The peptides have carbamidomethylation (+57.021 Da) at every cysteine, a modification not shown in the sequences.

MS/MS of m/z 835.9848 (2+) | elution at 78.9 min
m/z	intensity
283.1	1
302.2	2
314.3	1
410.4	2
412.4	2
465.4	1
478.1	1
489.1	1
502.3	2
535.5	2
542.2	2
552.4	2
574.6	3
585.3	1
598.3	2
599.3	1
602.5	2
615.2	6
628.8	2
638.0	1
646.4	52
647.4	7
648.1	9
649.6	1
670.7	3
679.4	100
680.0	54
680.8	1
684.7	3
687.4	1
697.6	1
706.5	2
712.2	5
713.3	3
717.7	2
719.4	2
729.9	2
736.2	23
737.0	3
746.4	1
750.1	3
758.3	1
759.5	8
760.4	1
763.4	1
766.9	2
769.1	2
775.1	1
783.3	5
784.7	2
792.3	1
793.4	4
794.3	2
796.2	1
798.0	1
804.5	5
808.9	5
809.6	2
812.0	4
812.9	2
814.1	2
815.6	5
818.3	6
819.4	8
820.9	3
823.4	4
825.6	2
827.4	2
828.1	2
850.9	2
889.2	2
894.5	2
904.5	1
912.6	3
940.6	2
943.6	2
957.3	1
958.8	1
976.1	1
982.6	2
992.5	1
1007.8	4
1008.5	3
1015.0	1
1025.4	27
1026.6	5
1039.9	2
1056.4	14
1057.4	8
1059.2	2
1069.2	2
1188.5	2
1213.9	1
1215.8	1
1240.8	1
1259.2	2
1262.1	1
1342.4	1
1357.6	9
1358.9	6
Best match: TVIPGM[Oxidation]PTVIPPGLTR[Label:13C(6)]
Certainty: likely, 80%
Observed mass: 1669.955 Da
Assignments: 679.4: y13++, 646.4: y6, 1025.4: b10, 736.2: y14++, 1056.4: y10, 1357.6: y13, 1057.4: y10 isotope, 759.5: y7, 647.4: y6 isotope, 615.2: b6, 712.2: b7, 1026.6: b10 isotope, 713.3: b7 isotope, 760.4: y7 isotope

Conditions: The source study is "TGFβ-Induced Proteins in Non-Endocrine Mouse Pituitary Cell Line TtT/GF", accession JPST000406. organism=Mus musculus. The study asks which proteins are induced by TGFβ in the mouse pituitary cell line TtT/GF, which has folliculostellate and pericyte-like properties. SILAC was used: vehicle-treated cells in light medium were mixed with heavy-labelled cells treated with TGFβ or with the TGFβ receptor I inhibitor SB431542, in three experiments, with fractionated samples measured twice. Experimental condition: strain: TtT/GF; material: cultured cells; silac mix: vehicle (light) and TGFβ (heavy); fraction: fraction 24. Digestion: trypsin. Source instrument: LTQ Orbitrap. Fragment masses are of low resolution, good to about 0.5 m/z.